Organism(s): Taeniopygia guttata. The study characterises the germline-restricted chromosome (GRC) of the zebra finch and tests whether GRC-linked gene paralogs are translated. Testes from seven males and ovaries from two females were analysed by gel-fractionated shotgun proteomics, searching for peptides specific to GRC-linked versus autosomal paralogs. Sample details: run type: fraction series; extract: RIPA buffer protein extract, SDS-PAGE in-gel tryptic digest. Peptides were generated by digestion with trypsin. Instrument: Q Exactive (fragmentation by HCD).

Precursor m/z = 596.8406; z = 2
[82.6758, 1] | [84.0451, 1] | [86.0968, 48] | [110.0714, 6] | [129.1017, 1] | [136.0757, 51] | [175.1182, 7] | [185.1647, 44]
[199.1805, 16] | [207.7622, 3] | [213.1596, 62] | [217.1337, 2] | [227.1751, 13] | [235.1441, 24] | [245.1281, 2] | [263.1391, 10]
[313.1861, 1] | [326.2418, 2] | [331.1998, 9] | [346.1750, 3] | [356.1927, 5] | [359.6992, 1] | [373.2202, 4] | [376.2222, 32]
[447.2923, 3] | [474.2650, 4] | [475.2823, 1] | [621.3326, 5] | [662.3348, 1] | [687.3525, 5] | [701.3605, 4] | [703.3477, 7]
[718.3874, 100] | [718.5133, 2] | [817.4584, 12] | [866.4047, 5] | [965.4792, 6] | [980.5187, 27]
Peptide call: LVYVPFTPTR
Assignment confidence: confident
Other contenders: none found
Molecular formula: C58H89N13O14; Precursor mass error: +1.2 ppm; Intensity explained: 84%; Residues the ladder does not order: L1-V2, P8-T9
Peak annotations: {"Imm-L/I": 86.0968, "Imm-Y": 136.0757, "y1": 175.1182, "a2": 185.1647, "b2": 213.1596, "int. PF-CO": 217.1337, "int. VY-CO": 235.1441, "int. PF": 245.1281, "int. VY": 263.1391, "int. PFT": 346.1750, "y3-NH3": 356.1927, "y6++": 359.6992, "y3": 373.2202, "b3": 376.2222, "y4": 474.2650, "b4": 475.2823, "y5": 621.3326, "y6-NH3": 701.3605, "y6": 718.3874, "y7": 817.4584, "y8": 980.5187}